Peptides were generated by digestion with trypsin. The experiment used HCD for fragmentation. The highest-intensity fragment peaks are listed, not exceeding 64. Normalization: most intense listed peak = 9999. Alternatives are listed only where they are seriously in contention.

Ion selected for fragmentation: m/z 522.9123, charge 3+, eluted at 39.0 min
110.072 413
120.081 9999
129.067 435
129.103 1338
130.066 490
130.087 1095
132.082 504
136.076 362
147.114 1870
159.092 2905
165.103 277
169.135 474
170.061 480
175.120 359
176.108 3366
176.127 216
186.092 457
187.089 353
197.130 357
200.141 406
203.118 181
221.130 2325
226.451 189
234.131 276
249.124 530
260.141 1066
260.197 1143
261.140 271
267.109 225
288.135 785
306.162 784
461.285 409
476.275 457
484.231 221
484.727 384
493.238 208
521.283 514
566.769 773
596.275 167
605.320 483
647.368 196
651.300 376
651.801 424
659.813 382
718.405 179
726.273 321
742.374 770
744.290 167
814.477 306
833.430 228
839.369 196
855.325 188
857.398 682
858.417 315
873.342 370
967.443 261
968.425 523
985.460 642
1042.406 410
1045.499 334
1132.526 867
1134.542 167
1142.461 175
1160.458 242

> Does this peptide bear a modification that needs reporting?
No, none.

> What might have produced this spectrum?
FTWFQDHESEIK
Posterior probability: 0.99
Not ruled out: none close

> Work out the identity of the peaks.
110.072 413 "immonium H"
120.081 9999 "immonium F"
129.067 435 "none"
129.103 1338 "y1-18"
130.066 490 "none"
130.087 1095 "y1-17"
132.082 504 "none"
136.076 362 "none"
147.114 1870 "y1"
159.092 2905 "immonium W"
165.103 277 "none"
169.135 474 "none"
170.061 480 "none"
175.120 359 "none"
176.108 3366 "none"
176.127 216 "none"
186.092 457 "none"
187.089 353 "none"
197.130 357 "none"
200.141 406 "none"
203.118 181 "none"
221.130 2325 "a2"
226.451 189 "none"
234.131 276 "none"
249.124 530 "b2"
260.141 1066 "int(TW-28)"
260.197 1143 "y2"
261.140 271 "none"
267.109 225 "int(HE)"
288.135 785 "int(TW)"
306.162 784 "none"
461.285 409 "none"
476.275 457 "y4"
484.231 221 "y8-18(2+)"
484.727 384 "y8-17(2+)"
493.238 208 "y8(2+)"
521.283 514 "none"
566.769 773 "y9(2+)"
596.275 167 "none"
605.320 483 "y5"
647.368 196 "none"
651.300 376 "y10-17(2+)"
651.801 424 "y10-17(2+) 13C"
659.813 382 "y10(2+)"
718.405 179 "none"
726.273 321 "none"
742.374 770 "y6"
744.290 167 "none"
814.477 306 "none"
833.430 228 "none"
839.369 196 "none"
855.325 188 "none"
857.398 682 "y7"
858.417 315 "none"
873.342 370 "none"
967.443 261 "y8-18"
968.425 523 "y8-17"
985.460 642 "y8"
1042.406 410 "none"
1045.499 334 "none"
1132.526 867 "y9"
1134.542 167 "none"
1142.461 175 "none"
1160.458 242 "none"

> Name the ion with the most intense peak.
Assignment for m/z 120.081: immonium F, i.e. the immonium ion of phenylalanine.

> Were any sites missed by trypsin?
Zero.

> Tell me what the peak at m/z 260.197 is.
That peak, m/z 260.197, is y2: the last 2 residues (IK), charge 1+.

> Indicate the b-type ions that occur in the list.
b2.